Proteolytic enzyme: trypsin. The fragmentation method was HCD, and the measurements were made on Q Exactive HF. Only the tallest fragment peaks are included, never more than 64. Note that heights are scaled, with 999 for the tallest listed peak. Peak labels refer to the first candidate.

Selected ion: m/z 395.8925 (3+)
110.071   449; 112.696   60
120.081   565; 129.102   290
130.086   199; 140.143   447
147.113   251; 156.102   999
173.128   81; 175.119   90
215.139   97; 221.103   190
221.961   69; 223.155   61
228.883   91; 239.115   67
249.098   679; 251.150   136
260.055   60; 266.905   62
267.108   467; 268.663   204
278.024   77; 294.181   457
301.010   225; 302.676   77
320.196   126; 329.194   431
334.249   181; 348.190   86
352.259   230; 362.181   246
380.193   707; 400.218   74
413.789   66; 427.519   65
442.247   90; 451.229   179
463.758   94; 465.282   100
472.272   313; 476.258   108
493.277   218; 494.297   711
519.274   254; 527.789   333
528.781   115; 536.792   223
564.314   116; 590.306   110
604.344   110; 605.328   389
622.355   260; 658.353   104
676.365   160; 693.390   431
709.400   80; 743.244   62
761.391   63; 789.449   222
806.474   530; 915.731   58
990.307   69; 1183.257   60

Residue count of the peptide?
Its length is 9 residues.

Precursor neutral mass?
Subtract 1.00728 from the m/z and multiply the result by 3: 1184.656 Da.

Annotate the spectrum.
494.297 y3
380.193 b3
249.098 internal-EH-18
120.081 F immonium
806.474 y6
267.108 internal-EH
294.181 y2
110.071 H immonium
693.390 y5
605.328 y4-17
527.789 y8-18^2
472.272 y7^2
129.102 y1-18
622.355 y4
147.113 y1
362.181 b3-18
536.792 y8^2
789.449 y6-17
493.277 b4
130.086 y1-17
451.229 internal-EHLA
676.365 y5-17
251.150 internal-HL
320.196 internal-K(lac)F-28
564.314 b5
604.344 y4-18
465.282 a4
215.139 a2
463.758 y7-17^2
348.190 internal-K(lac)F
400.218 internal-AQK(lac)
239.115 internal-EH-28
223.155 internal-HL-28

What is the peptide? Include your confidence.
{"LEHLAQK(lac)FK": 0.90}

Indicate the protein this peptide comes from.
Alpha-actinin, sarcomeric (LOC113207941, A0A6J1SIE8, Frankliniella occidentalis), residues 397 to 405; the same sequence is also encoded elsewhere (other genes: 1).

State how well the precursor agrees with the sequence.
The mass error is +0.3 ppm, as the calculated m/z is 395.8924.

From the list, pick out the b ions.
b3, b4 and b5.